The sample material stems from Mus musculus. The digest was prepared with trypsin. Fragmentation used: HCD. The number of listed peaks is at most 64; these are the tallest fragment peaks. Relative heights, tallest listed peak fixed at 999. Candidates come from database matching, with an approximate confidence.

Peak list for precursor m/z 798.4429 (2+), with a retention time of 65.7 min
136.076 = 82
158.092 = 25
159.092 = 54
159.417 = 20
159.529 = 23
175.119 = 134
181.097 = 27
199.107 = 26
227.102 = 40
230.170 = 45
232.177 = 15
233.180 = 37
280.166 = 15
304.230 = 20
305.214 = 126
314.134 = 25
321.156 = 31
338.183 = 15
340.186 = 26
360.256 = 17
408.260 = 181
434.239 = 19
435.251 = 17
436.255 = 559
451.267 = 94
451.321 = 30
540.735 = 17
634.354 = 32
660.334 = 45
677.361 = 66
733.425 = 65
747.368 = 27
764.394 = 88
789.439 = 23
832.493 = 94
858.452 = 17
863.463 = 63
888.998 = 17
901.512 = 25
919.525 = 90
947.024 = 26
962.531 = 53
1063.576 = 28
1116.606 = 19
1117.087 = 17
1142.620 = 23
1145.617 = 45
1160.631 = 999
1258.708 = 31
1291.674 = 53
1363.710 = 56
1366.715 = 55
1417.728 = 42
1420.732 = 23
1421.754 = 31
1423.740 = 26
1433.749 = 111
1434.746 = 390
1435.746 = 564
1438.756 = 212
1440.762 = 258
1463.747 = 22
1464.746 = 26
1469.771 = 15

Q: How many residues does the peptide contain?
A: Peptide length = 11 residues.

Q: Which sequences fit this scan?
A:
1) (+304.21)-MPTVVSPELYR	0.99

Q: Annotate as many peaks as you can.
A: 136.076 -> imm. Y; 158.092 -> y1-NH3; 175.119 -> y1; 181.097 -> internal PT-H2O; 199.107 -> internal PT; 227.102 -> internal PE; 305.214 -> intact tag; 314.134 -> internal SPE; 321.156 -> y2-NH3; 338.183 -> y2; 340.186 -> internal PEL; 408.260 -> a1; 434.239 -> y3-NH3; 436.255 -> b1; 451.267 -> y3; 634.354 -> b3; 660.334 -> y5-NH3; 677.361 -> y5; 733.425 -> b4; 747.368 -> y6-NH3; 764.394 -> y6; 789.439 -> p-H2O++; 832.493 -> b5; 863.463 -> y7; 901.512 -> b6-H2O; 919.525 -> b6; 962.531 -> y8; 1063.576 -> y9; 1142.620 -> y10-H2O; 1145.617 -> b8; 1160.631 -> y10; 1258.708 -> b9

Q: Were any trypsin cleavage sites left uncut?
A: The peptide contains none.

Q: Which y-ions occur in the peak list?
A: y1, y2, y3, y5, y6, y7, y8, y9 and y10.

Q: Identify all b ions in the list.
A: b1, b3, b4, b5, b6, b8 and b9.

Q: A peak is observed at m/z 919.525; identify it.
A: Ion b6 is the peak at m/z 919.525: the first 6 residues (MPTVVS), charge 1+.